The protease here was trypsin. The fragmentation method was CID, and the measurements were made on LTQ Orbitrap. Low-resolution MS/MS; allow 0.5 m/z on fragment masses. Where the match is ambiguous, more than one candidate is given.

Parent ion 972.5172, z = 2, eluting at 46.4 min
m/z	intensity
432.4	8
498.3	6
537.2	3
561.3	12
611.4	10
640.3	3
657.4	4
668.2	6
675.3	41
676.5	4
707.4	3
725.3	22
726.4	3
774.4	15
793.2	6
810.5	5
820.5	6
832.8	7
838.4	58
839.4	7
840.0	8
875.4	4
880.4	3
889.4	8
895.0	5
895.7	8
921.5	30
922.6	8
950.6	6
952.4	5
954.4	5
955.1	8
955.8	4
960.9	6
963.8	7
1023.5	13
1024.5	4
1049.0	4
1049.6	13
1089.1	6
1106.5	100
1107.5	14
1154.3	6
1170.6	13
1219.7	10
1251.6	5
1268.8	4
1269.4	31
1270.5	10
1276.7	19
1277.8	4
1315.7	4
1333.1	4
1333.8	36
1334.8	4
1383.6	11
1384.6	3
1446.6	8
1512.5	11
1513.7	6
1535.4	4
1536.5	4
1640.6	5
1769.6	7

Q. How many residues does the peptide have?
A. A total of 18 residues.

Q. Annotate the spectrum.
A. [(432.4, "y3+ +QER"), (561.3, "y4+ +E"), (675.3, "y5+ +N"), (774.4, "y6+ +V"), (921.5, "y7+ +F"), (1049.6, "y8+ +Q"), (1106.5, "y9+ +G"), (1219.7, "y10+ +I"), (1276.7, "y11+ +G"), (1333.8, "y12+ +G"), (1446.6, "y13+ +L"), (498.3, "b5+"), (611.4, "b6+ +L"), (725.3, "b8+ +GG"), (838.4, "b9+ +I"), (895.7, "b10+ +G"), (1023.5, "b11+ +Q"), (1170.6, "b12+ +F"), (1269.4, "b13+ +V"), (1383.6, "b14+ +N"), (657.4, "y5-H2O+"), (1315.7, "y12-H2O+"), (707.4, "b8-H2O+"), (820.5, "b9-H2O+"), (1251.6, "b13-H2O+"), (640.3, "a7+"), (810.5, "a9+"), (676.5, "y5+ iso1"), (726.4, "b8+ iso1"), (839.4, "b9+ iso1"), (922.6, "y7+ iso1"), (1024.5, "b11+ iso1"), (1107.5, "y9+ iso1"), (1270.5, "b13+ iso1"), (1277.8, "y11+ iso1"), (1334.8, "y12+ iso1"), (1384.6, "b14+ iso1")]

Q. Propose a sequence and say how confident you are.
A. AAIELLGGIGQFVNEQER, probability 99%

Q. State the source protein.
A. Ferredoxin (LNN31_11350, A0ABY6HCS3, Acetobacterium wieringae), residues 27 to 44; the same sequence is also encoded elsewhere (other genes: 2).

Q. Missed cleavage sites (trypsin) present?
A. None were missed.